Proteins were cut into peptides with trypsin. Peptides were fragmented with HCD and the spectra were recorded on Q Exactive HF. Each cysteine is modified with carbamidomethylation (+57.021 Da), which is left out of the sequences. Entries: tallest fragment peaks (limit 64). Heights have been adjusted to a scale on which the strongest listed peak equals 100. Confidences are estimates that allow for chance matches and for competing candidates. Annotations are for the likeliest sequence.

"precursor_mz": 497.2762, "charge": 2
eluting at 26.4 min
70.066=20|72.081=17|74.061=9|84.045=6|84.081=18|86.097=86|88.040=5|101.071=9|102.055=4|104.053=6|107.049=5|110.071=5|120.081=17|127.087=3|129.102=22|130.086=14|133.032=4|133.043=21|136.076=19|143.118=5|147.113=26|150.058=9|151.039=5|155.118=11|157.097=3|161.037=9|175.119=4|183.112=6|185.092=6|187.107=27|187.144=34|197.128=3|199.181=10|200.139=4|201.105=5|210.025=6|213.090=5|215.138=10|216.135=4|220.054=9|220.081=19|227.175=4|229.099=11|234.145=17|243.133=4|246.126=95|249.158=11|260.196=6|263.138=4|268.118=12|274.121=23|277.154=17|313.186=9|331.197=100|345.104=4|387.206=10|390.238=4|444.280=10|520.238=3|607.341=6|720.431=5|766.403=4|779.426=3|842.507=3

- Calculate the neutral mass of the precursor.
  992.538 Da. Working: subtract the proton mass 1.00728 from the m/z, then multiply by 2.

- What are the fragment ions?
  y1 +K = 147.113, y2 +S = 234.145, y3 +P = 331.197, y4 +I = 444.280, y5 +Y = 607.341, y6 +I = 720.431, b2 +CL = 274.121, b3 +I = 387.206, y1-H2O = 129.102, y1-NH3 = 130.086, y2-H2O = 216.135, y3-H2O = 313.186, a1 = 133.043, a2 = 246.126, PS-CO internal = 157.097, PS internal = 185.092, LI-CO internal = 199.181, LI internal = 227.175, IY-CO internal = 249.158, IY internal = 277.154, LIY internal = 390.238, immonium P = 70.066, immonium K-NH3 = 84.081, immonium L/I = 86.097, immonium Y = 136.076

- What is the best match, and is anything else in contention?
  1. CLIYIPSK (prob. 0.99)

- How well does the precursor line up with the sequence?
  The calculated m/z comes out at 497.2755, for an error of +1.4 ppm.

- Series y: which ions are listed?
  y1, y2, y3, y4, y5 and y6.